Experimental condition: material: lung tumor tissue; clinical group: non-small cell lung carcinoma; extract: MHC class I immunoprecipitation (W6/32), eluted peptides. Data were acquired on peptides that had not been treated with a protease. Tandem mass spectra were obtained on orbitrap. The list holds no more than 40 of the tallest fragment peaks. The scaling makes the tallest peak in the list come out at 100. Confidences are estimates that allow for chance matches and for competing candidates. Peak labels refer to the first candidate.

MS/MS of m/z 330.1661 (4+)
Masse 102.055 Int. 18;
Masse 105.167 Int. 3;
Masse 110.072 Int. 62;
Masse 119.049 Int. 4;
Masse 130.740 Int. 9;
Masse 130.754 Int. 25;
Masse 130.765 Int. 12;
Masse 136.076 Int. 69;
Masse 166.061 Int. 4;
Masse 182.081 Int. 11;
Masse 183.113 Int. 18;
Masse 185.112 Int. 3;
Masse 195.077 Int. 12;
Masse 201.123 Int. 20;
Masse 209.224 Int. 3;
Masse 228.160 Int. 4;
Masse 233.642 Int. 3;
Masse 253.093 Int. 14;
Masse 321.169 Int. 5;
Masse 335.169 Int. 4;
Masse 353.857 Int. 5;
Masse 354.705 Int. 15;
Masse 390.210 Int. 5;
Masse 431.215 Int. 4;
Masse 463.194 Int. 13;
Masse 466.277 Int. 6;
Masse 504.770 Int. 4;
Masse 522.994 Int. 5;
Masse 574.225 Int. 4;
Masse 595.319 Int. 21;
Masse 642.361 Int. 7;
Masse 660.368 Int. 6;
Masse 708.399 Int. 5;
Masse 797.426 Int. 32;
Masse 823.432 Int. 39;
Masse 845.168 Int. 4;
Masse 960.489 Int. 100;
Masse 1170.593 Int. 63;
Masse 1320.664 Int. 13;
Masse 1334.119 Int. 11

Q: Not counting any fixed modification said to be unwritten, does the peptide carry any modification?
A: Negative.

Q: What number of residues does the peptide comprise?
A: 10 residues in total.

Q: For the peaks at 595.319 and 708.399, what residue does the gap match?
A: Observed 113.080, residue mass 113.084, matched to leucine or isoleucine (L/I).

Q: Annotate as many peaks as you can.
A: 102.055 = a1, 110.072 = immonium H, 136.076 = immonium Y, 182.081 = y1, 233.642 = y3++, 253.093 = int HD, 353.857 = y8+++, 354.705 = y5++, 466.277 = y3, 595.319 = y4, 708.399 = y5, 823.432 = y6, 960.489 = y7, 1170.593 = y9-H2O

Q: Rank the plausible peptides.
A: EEVHDLERKY
Confidence: very high

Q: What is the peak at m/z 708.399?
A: m/z 708.399, ion y5, the last 5 residues (LERKY), charge 1+.